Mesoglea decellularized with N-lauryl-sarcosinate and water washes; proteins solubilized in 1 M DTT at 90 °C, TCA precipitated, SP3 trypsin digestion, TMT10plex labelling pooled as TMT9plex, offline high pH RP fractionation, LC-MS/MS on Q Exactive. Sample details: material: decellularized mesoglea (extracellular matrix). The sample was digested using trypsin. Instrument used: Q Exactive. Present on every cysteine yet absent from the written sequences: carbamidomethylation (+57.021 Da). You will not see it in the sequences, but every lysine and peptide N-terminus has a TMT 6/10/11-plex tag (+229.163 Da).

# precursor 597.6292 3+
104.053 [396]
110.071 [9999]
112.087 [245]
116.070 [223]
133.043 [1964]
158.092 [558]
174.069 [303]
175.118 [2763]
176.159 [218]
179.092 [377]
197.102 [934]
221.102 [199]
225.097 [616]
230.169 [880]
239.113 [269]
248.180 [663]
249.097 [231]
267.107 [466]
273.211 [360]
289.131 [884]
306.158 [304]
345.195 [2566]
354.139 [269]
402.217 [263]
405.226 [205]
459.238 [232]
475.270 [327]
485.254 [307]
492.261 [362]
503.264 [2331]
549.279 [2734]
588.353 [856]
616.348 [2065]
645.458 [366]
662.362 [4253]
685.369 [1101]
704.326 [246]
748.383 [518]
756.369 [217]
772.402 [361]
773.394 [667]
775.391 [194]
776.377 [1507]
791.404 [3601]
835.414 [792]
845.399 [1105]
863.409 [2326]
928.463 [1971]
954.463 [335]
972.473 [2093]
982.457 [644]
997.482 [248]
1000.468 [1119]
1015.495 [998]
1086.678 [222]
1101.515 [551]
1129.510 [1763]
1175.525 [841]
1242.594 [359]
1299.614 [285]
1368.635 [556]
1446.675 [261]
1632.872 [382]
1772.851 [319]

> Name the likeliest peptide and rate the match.
N(+0.98)GTICSHELGSVMR
Estimated confidence: almost certain, 99%

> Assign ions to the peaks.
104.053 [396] imm M
110.071 [9999] imm H
112.087 [245] imm R-NH3
116.070 [223] ?
133.043 [1964] imm C(cam)
158.092 [558] y1-NH3
174.069 [303] ?
175.118 [2763] y1
176.159 [218] ?
179.092 [377] ?
197.102 [934] internal SH-CO
221.102 [199] ?
225.097 [616] internal SH
230.169 [880] cleaved tag
239.113 [269] internal HE-CO
248.180 [663] ?
249.097 [231] internal HE-H2O
267.107 [466] internal HE
273.211 [360] ?
289.131 [884] y2-NH3
306.158 [304] y2
345.195 [2566] b1
354.139 [269] internal SHE
402.217 [263] b2
405.226 [205] y3
459.238 [232] ?
475.270 [327] a3
485.254 [307] b3-H2O
492.261 [362] y4
503.264 [2331] b3
549.279 [2734] y5
588.353 [856] a4
616.348 [2065] b4
645.458 [366] ?
662.362 [4253] y6
685.369 [1101] ?
704.326 [246] ?
748.383 [518] a5
756.369 [217] ?
772.402 [361] ?
773.394 [667] y7-H2O
775.391 [194] ?
776.377 [1507] b5
791.404 [3601] y7
835.414 [792] a6
845.399 [1105] b6-H2O
863.409 [2326] b6
928.463 [1971] y8
954.463 [335] ?
972.473 [2093] a7
982.457 [644] b7-H2O
997.482 [248] y9-H2O
1000.468 [1119] b7
1015.495 [998] y9
1086.678 [222] ?
1101.515 [551] a8
1129.510 [1763] b8
1175.525 [841] y10
1242.594 [359] b9
1299.614 [285] b10
1368.635 [556] b11-H2O
1446.675 [261] y13
1632.872 [382] ?
1772.851 [319] ?

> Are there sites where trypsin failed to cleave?
Count: 0.

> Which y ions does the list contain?
y1, y2, y3, y4, y5, y6, y7, y8, y9, y10 and y13.

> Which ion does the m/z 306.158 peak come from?
The ion y2 accounts for m/z 306.158: the last 2 residues (MR), charge 1+.

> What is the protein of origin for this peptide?
EF-hand domain-containing protein (NEMVEDRAFT_v1g236522, A7RPP0), residues 25 to 38.